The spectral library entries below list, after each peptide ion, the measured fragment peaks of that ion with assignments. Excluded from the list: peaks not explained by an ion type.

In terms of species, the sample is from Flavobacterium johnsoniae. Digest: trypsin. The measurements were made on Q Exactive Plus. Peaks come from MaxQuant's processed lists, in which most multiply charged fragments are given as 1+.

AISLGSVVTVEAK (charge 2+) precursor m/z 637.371
productMz:102.055 h:8 ion:imm E
productMz:129.102 h:36 ion:y1-H2O
productMz:130.086 h:14 ion:y1-NH3
productMz:147.113 h:24 ion:y1
productMz:157.133 h:97 ion:a2
productMz:185.128 h:47 ion:b2
productMz:201.123 h:43 ion:y2-NH3
productMz:218.150 h:9 ion:y2
productMz:244.166 h:13 ion:a3
productMz:254.150 h:27 ion:b3-H2O
productMz:272.161 h:33 ion:b3
productMz:329.180 h:11 ion:y3-H2O
productMz:347.191 h:9 ion:y3
productMz:446.260 h:6 ion:y4
productMz:547.306 h:17 ion:y5
productMz:646.373 h:21 ion:y6
productMz:745.445 h:6 ion:y7
productMz:889.498 h:100 ion:y9
productMz:1002.581 h:20 ion:y10
productMz:1089.613 h:75 ion:y11
Estimated probability: 0.99

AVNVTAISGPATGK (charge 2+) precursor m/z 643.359
productMz:129.102 h:100 ion:y1-H2O
productMz:130.086 h:7 ion:y1-NH3
productMz:143.118 h:23 ion:a2
productMz:147.112 h:15 ion:y1
productMz:155.081 h:3 ion:GP internal
productMz:171.112 h:18 ion:b2
productMz:173.092 h:10 ion:TA internal
productMz:186.123 h:17 ion:y2-H2O
productMz:201.123 h:2 ion:VT internal
productMz:204.134 h:5 ion:y2
productMz:214.118 h:10 ion:VN internal
productMz:285.155 h:41 ion:b3
productMz:305.180 h:8 ion:y3
productMz:356.229 h:4 ion:a4
productMz:384.223 h:7 ion:b4
productMz:386.201 h:2 ion:NVTA internal
productMz:473.270 h:6 ion:y5
productMz:485.268 h:5 ion:b5
productMz:512.280 h:2 ion:y6-H2O
productMz:530.291 h:19 ion:y6
productMz:538.293 h:5 ion:b6-H2O
productMz:599.318 h:3 ion:y7-H2O
productMz:617.324 h:30 ion:y7
productMz:801.439 h:28 ion:y9
productMz:902.491 h:64 ion:y10
productMz:1001.557 h:3 ion:y11
productMz:1115.597 h:6 ion:y12
Estimated probability: 0.99

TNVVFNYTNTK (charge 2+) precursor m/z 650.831
productMz:120.081 h:9 ion:imm F
productMz:129.102 h:26 ion:y1-H2O
productMz:130.086 h:9 ion:y1-NH3
productMz:136.076 h:19 ion:imm Y
productMz:147.113 h:17 ion:y1
productMz:188.103 h:4 ion:a2
productMz:198.087 h:3 ion:b2-H2O
productMz:199.072 h:4 ion:b2-NH3
productMz:216.098 h:100 ion:b2
productMz:248.161 h:4 ion:y2
productMz:287.171 h:3 ion:a3
productMz:297.157 h:3 ion:b3-H2O
productMz:298.138 h:6 ion:b3-NH3
productMz:315.166 h:42 ion:b3
productMz:362.204 h:7 ion:y3
productMz:414.235 h:3 ion:b4
productMz:463.251 h:14 ion:y4
productMz:626.315 h:10 ion:y5
productMz:740.356 h:16 ion:y6
productMz:869.413 h:3 ion:y7-H2O
productMz:870.392 h:5 ion:y7-NH3
productMz:887.424 h:72 ion:y7
productMz:986.491 h:50 ion:y8
productMz:1085.557 h:18 ion:y9
Estimated probability: 0.99

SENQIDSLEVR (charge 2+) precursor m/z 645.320
productMz:101.071 h:8 ion:imm Q
productMz:175.119 h:16 ion:y1
productMz:189.087 h:21 ion:a2
productMz:217.082 h:13 ion:b2
productMz:274.188 h:14 ion:y2
productMz:403.231 h:14 ion:y3
productMz:603.344 h:18 ion:y5
productMz:718.372 h:100 ion:y6
productMz:831.454 h:46 ion:y7
productMz:1056.533 h:6 ion:y9-NH3
productMz:1073.551 h:12 ion:y9
Estimated probability: 0.99